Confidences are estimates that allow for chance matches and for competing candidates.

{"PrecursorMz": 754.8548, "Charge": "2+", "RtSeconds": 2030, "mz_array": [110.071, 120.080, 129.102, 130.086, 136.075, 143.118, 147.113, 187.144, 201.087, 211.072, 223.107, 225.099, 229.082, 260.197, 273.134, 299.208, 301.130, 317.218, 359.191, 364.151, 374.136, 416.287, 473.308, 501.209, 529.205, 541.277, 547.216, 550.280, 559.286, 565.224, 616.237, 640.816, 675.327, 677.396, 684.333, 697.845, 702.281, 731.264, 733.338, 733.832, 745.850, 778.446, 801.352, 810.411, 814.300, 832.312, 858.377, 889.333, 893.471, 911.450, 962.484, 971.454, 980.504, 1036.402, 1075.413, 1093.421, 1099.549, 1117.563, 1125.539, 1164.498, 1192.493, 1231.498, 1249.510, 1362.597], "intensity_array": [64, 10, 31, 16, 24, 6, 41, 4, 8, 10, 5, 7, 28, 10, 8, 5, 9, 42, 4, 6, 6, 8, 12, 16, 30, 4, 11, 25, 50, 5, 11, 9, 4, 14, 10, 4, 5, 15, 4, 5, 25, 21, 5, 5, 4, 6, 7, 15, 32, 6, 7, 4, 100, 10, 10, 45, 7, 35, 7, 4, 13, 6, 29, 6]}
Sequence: (+26)-DSYHSDTGFGVGIK 0.85
Modifications: an acetaldehyde adduct on the N-terminus
Error: +0.5 ppm
Annotation: {"immonium H": 110.07, "immonium F": 120.08, "y1-18": 129.10, "y1-17": 130.09, "immonium Y": 136.08, "y1": 147.11, "a2": 201.09, "b2-18": 211.07, "internal HS": 225.10, "b2": 229.08, "y2": 260.20, "internal YH-28": 273.13, "y3-18": 299.21, "internal YH": 301.13, "y3": 317.22, "a3": 364.15, "b3-18": 374.14, "y4": 416.29, "y5": 473.31, "a4": 501.21, "b4": 529.21, "b10(2+)": 547.22, "y11-18(2+)": 550.28, "y11(2+)": 559.29, "b5": 616.24, "y12(2+)": 640.82, "y13-18(2+)": 675.33, "y7": 677.40, "y13(2+)": 684.33, "b6": 731.26, "parent-18(2+)": 745.85, "y8": 778.45, "b7-18": 814.30, "b7": 832.31, "b8": 889.33, "y9": 893.47, "y10": 980.50, "b9": 1036.40, "b10-18": 1075.41, "b10": 1093.42, "y11-18": 1099.55, "y11": 1117.56, "a11": 1164.50, "b11": 1192.49, "b12-18": 1231.50, "b12": 1249.51, "b13": 1362.60}

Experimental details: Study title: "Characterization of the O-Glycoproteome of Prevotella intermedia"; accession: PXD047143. Sample organism: Prevotella intermedia ATCC 25611 = DSM 20706. The sample: strain: ATCC 25611. The sample was digested using trypsin. Instrument = Orbitrap Fusion Lumos.